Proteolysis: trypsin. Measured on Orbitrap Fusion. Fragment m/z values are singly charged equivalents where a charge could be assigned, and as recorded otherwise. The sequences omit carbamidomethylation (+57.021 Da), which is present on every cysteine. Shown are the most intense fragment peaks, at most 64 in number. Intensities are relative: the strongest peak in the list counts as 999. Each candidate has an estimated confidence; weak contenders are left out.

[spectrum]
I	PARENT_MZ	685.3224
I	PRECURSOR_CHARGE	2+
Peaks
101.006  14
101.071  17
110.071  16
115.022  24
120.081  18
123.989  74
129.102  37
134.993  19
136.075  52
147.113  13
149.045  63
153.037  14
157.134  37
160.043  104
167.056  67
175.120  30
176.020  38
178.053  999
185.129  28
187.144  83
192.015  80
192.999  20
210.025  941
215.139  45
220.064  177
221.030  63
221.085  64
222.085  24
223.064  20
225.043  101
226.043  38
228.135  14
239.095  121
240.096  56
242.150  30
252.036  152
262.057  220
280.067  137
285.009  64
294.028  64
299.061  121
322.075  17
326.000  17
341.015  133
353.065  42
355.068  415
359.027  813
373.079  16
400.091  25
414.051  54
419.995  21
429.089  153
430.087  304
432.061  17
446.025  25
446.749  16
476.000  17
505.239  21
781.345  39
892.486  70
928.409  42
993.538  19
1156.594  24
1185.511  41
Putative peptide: IAGAEFFEGEGSR
Probability correct: 0.90
PTMs: none
Molecular formula: C60H88N16O21
Precursor error: -0.5 ppm
Intensity explained: 4%
Bond coverage: 6 of 12
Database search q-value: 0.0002
Measured neutral mass: 1368.630 Da
Identified fragments:
mz,ion
120.081,F immonium
157.134,a2
175.120,y1
185.129,b2
242.150,b3
505.239,y5
781.345,y7
928.409,y8
1185.511,y11